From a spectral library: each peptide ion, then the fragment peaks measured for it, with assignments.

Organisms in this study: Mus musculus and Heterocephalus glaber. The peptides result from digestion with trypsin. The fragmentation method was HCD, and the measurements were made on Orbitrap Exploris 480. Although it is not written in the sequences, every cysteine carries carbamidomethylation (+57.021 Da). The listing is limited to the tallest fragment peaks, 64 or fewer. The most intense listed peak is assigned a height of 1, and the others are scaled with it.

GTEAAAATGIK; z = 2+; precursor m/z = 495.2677
227.944 ... 1.00; 631.381 ... 0.79 y7; 702.416 ... 0.72 y8; 560.339 ... 0.64 y6; 136.076 ... 0.43; 141.066 ... 0.33 b2-H2O;
831.460 ... 0.31 y9; 270.108 ... 0.30 b3-H2O; 129.103 ... 0.30 y1-H2O; 418.267 ... 0.28 y4; 489.306 ... 0.27 y5; 131.082 ... 0.25 a2;
147.113 ... 0.24 y1; 159.076 ... 0.23 b2; 249.159 ... 0.17; 553.310 ... 0.14; 275.208 ... 0.14; 317.218 ... 0.14 y3;
288.121 ... 0.13 b3; 201.088 ... 0.13 internal EA; 173.092 ... 0.12 internal AT; 417.350 ... 0.11; 272.172 ... 0.11; 788.502 ... 0.11;
777.401 ... 0.10; 185.166 ... 0.10; 486.275 ... 0.10; 553.830 ... 0.10; 113.071 ... 0.09; 180.128 ... 0.09;
313.154 ... 0.09; 112.829 ... 0.08; 379.709 ... 0.08; 121.017 ... 0.08
Conf.: high, 99%

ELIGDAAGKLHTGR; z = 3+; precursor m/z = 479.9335
541.789 ... 1.00 y11++; 110.071 ... 0.75 Imm-H; 744.332 ... 0.67; 215.139 ... 0.51 a2; 129.102 ... 0.49; 136.076 ... 0.46;
239.115 ... 0.40 internal HT; 598.332 ... 0.36 y12++; 768.450 ... 0.36 y7; 470.247 ... 0.35 y4; 583.335 ... 0.33 y5; 455.765 ... 0.33 y9++;
441.199 ... 0.32; 227.937 ... 0.32; 881.391 ... 0.32; 493.225 ... 0.32; 175.119 ... 0.25 y1; 581.269 ... 0.23;
243.135 ... 0.20 b2; 452.225 ... 0.18; 420.251 ... 0.17 y8++; 629.232 ... 0.17; 384.730 ... 0.17 y7++; 244.093 ... 0.16 internal GDA;
839.489 ... 0.15 y8; 333.190 ... 0.15 y3; 186.124 ... 0.15 internal GK; 727.311 ... 0.14; 197.128 ... 0.14; 338.181 ... 0.14;
532.786 ... 0.14 y11-H2O++; 286.142 ... 0.13 internal IGD; 513.280 ... 0.13 y10++; 742.328 ... 0.12; 187.108 ... 0.11; 317.125 ... 0.10;
435.201 ... 0.10; 315.126 ... 0.09; 461.227 ... 0.09; 403.176 ... 0.09; 565.242 ... 0.09; 195.088 ... 0.09;
484.715 ... 0.09; 159.113 ... 0.09; 386.150 ... 0.09; 613.329 ... 0.09; 759.347 ... 0.09; 237.136 ... 0.08;
449.656 ... 0.08; 301.130 ... 0.08; 604.779 ... 0.08; 754.319 ... 0.08; 229.093 ... 0.08; 596.258 ... 0.07;
730.369 ... 0.07; 864.377 ... 0.07; 662.398 ... 0.07; 166.061 ... 0.07; 420.747 ... 0.07; 891.372 ... 0.07;
528.760 ... 0.07; 201.124 ... 0.07; 587.754 ... 0.07; 273.134 ... 0.07
Conf.: high, 99%

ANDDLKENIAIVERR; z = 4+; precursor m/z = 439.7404
550.316 ... 1.00 y9++; 614.363 ... 0.71 y10++; 227.931 ... 0.68; 129.103 ... 0.42; 393.192 ... 0.41; 227.963 ... 0.36;
382.435 ... 0.32; 372.230 ... 0.30 y6++; 524.294 ... 0.29 y13+++; 393.443 ... 0.28; 486.290 ... 0.24; 175.119 ... 0.22 y1;
141.066 ... 0.21; 556.965 ... 0.21; 428.771 ... 0.19 y7++; 382.184 ... 0.19; 485.793 ... 0.18 y8++; 378.222 ... 0.18;
166.114 ... 0.17 y2++; 428.700 ... 0.16; 542.311 ... 0.15 y4-NH3; 556.631 ... 0.15; 670.907 ... 0.15 y11++; 421.942 ... 0.14;
433.732 ... 0.14; 169.061 ... 0.13 b2-NH3; 541.918 ... 0.12; 562.307 ... 0.12 y14+++; 468.271 ... 0.12; 518.283 ... 0.11;
696.742 ... 0.11; 1594.295 ... 0.11; 187.071 ... 0.11; 399.128 ... 0.10; 212.750 ... 0.09; 211.515 ... 0.09
Conf.: high, 99%

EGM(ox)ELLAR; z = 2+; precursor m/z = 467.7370
227.953 ... 1.00; 359.241 ... 0.25 y3; 545.281 ... 0.20; 227.921 ... 0.19; 316.096 ... 0.17 b3-H2O; 472.327 ... 0.16 y4;
544.283 ... 0.16; 120.081 ... 0.16; 601.365 ... 0.15 y5; 175.120 ... 0.14 y1; 233.165 ... 0.12; 445.140 ... 0.12 b4-H2O;
673.320 ... 0.10; 417.722 ... 0.08; 737.317 ... 0.07; 246.156 ... 0.07 y2; 494.225 ... 0.05; 579.275 ... 0.05;
603.330 ... 0.05; 130.795 ... 0.05; 193.506 ... 0.05
Conf.: high, 99%